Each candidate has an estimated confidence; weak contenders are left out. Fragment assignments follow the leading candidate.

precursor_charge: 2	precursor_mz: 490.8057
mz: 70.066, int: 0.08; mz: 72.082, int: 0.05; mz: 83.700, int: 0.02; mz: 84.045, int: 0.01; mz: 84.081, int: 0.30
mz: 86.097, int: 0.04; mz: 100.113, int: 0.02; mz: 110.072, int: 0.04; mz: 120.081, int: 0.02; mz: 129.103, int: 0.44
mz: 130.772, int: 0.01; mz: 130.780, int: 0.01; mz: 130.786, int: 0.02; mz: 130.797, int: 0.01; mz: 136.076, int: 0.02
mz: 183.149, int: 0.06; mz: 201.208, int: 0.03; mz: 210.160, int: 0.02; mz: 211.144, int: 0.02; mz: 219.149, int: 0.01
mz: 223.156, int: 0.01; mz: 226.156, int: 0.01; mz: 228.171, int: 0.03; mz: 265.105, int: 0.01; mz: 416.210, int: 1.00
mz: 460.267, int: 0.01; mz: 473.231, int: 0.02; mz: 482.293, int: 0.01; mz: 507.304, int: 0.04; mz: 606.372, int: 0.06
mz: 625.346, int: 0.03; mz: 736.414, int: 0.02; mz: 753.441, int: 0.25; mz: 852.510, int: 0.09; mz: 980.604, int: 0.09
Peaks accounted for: {"y4": 507.30, "y5 +V": 606.37, "y6 +F": 753.44, "y7 +V": 852.51, "b2 +KV": 228.17, "y1-H2O": 129.10, "y6-NH3": 736.41, "b2-H2O": 210.16, "b2-NH3": 211.14, "precursor-NH3(2+)": 482.29, "precursor": 980.60, "int FVGR": 460.27, "imm. V": 72.08, "imm. K-NH3": 84.08, "imm. F": 120.08}
Shortlist: {"KVFVGRFK": "95%"}
Modifications: none | Chemical formula: C48H77N13O9 | Precursor mass error: +0.1 ppm | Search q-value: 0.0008 | Residues the ladder does not order: G5-K8

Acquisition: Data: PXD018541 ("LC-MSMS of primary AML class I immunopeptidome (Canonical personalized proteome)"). The sample was obtained from Homo sapiens. The study sought tumor-specific antigens for an anti-leukemia vaccine by deep profiling of MHC class I-presented peptides from primary acute myeloid leukemia samples of 19 patients. Immunopeptidomes were searched against personalized canonical proteomes derived from each patient's RNA sequencing. One patient sample was expanded as a xenograft tumor in immunodeficient mice. Peptides analyzed as is, no protease digest. The measurements were made on Q Exactive HF.